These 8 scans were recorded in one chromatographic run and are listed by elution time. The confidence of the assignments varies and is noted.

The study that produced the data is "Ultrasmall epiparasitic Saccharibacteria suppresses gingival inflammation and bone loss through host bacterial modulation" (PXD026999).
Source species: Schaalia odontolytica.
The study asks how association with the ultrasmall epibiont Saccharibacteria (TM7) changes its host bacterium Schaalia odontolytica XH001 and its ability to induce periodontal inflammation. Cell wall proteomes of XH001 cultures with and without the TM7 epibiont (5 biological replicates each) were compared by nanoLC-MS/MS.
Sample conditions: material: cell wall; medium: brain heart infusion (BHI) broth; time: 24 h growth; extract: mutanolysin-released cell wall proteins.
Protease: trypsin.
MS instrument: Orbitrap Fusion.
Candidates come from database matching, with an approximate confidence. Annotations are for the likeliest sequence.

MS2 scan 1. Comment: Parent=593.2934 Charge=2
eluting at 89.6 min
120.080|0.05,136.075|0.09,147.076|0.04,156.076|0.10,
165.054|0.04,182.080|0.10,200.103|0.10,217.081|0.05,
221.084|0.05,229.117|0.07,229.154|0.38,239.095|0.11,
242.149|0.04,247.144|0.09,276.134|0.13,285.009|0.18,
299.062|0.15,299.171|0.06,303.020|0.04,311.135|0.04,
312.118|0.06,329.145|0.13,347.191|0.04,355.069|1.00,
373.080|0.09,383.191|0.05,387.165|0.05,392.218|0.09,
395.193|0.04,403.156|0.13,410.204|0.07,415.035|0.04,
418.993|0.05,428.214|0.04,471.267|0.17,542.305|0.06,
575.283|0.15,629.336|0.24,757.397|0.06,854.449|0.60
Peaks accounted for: 471.27 (y4); 542.31 (y5); 629.34 (y6); 757.40 (y7); 854.45 (y8); 217.08 (b2)
Top candidate: SENPQSAPAQR with an M+1 precursor (90%)

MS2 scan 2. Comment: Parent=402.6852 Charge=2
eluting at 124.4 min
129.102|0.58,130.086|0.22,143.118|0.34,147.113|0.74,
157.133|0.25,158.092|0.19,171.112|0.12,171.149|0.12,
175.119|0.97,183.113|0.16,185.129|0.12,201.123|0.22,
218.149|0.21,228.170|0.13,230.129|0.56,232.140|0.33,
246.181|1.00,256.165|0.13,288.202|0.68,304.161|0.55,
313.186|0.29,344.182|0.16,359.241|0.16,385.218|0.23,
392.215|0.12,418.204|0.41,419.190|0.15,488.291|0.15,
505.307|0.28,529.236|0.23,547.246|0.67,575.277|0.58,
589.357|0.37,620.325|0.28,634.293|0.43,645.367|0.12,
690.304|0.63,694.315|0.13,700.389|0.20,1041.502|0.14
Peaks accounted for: 175.12 (y1); 304.16 (y2); 418.20 (y4); 158.09 (y1-NH3)
Top candidate: ASGNGGGER (45%) or something unlisted (55%)

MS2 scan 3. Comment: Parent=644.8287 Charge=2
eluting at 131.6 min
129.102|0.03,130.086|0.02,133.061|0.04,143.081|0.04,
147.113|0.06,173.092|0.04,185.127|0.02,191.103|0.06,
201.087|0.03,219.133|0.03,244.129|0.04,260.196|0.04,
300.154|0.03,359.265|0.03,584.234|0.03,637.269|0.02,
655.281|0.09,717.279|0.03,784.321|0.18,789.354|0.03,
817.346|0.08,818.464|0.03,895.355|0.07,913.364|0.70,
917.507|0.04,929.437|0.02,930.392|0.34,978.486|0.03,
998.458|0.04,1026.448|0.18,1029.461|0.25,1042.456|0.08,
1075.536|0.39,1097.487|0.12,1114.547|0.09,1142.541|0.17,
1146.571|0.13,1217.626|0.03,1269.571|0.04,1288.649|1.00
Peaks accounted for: 147.11 (y1); 260.20 (y2); 359.27 (y3); 978.49 (y9); 1075.54 (y10); 1146.57 (y11); 143.08 (b2); 930.39 (b10); 1029.46 (b11); 1142.54 (b12); 129.10 (y1-H2O); 130.09 (y1-NH3); 913.36 (b10-NH3); 1114.55 (a12); 1288.65 (prec)
Top candidate: AAAPANAPEDVIK plus a sodium ion in place of a proton (+21.982 Da), site not determined (90%)

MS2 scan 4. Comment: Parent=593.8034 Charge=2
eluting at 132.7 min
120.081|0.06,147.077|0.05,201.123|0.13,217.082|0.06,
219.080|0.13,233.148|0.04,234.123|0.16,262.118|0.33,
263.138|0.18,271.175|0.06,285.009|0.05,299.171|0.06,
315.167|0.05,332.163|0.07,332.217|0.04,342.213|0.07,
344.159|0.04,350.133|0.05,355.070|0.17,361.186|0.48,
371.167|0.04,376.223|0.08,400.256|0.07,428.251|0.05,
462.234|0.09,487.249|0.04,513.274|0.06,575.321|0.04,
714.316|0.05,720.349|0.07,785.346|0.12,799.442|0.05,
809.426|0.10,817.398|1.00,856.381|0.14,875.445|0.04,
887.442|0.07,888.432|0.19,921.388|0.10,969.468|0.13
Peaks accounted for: 332.16 (y6²⁺); 720.35 (y7); 817.40 (y8); 888.43 (y9); 299.17 (b4); 271.18 (a4)
Top candidate: AGGLAPGMNTAAR (75%) or something unlisted (25%)

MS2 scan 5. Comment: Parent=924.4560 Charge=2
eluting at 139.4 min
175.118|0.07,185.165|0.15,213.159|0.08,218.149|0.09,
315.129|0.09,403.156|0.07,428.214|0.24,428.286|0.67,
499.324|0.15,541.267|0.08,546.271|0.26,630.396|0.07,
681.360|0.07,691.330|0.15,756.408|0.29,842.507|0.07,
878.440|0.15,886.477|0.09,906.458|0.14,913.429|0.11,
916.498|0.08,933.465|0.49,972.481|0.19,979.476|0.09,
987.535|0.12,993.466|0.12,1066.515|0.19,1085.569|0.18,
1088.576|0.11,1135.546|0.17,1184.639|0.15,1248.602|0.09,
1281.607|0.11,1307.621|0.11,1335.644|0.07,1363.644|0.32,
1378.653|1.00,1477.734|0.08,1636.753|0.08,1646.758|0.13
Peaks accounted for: 218.15 (y2); 546.27 (y5); 756.41 (y7); 972.48 (y9); 1085.57 (y10); 1184.64 (y11)
Top candidate: SNM[+15.9949]TDVVITDPLPAC[+57.0215]AK (85%) or something unlisted (15%)

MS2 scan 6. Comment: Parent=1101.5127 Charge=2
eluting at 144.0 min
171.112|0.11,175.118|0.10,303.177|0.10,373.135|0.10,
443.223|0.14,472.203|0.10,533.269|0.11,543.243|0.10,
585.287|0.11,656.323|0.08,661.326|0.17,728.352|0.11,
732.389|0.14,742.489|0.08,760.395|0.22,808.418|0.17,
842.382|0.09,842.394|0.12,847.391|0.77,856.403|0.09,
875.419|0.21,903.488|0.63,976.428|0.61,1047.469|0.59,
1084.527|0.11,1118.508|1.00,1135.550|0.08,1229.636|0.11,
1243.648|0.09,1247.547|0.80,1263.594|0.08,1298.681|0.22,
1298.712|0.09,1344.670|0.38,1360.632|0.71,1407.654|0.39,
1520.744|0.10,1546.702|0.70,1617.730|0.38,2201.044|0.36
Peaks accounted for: 175.12 (y1); 303.18 (y2); 533.27 (y4); 661.33 (y5); 847.39 (y7); 976.43 (y8); 1047.47 (y9); 1118.51 (y10); 1247.55 (y11); 1360.63 (y12); 1546.70 (y14); 1617.73 (y15); 171.11 (b2); 585.29 (b6); 656.32 (b7); 842.39 (b9); 1084.53 (b11); 373.14 (int. DGEA)
Top candidate: AVIDGEAGELEAAEGEQTEQR (99%)

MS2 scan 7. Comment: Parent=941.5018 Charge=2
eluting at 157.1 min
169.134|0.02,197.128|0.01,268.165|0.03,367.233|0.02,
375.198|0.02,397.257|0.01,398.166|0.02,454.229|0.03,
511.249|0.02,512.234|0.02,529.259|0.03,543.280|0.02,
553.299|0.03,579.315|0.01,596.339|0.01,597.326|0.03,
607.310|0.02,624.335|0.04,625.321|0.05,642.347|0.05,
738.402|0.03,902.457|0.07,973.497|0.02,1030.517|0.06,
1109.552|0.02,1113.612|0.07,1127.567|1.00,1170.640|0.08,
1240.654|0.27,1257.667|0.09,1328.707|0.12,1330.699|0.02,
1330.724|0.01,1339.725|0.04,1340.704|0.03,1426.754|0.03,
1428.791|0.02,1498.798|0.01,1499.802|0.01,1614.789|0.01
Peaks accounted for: 1113.61 (y11); 1170.64 (y12); 1257.67 (y13); 1328.71 (y14); 1498.80 (y16); 454.23 (b5); 553.30 (b6); 624.34 (b7); 1240.65 (y13-NH3); 596.34 (a7); 268.17 (int. PVA); 367.23 (int. PVAV); 1499.80 (y16 M+1)
Top candidate: GEPVAVASGPAAEELTALAK with an M+1 precursor (90%)

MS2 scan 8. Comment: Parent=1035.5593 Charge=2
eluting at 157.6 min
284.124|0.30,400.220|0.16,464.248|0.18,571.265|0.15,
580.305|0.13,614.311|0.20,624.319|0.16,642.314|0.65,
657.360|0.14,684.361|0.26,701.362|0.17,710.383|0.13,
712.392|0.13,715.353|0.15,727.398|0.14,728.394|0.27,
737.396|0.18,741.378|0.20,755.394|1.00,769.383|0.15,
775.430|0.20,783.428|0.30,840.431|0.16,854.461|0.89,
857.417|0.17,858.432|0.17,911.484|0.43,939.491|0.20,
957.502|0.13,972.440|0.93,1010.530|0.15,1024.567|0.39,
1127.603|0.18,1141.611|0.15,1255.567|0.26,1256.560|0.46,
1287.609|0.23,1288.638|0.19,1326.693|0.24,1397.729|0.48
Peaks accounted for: 642.31 (b7); 755.39 (b8); 854.46 (b9); 911.48 (b10); 1024.57 (b11); 1326.69 (b15); 1397.73 (b16); 614.31 (a7); 727.40 (a8)
Top candidate: AAAEEGLLVGISSGAALAGTAAVA (90%)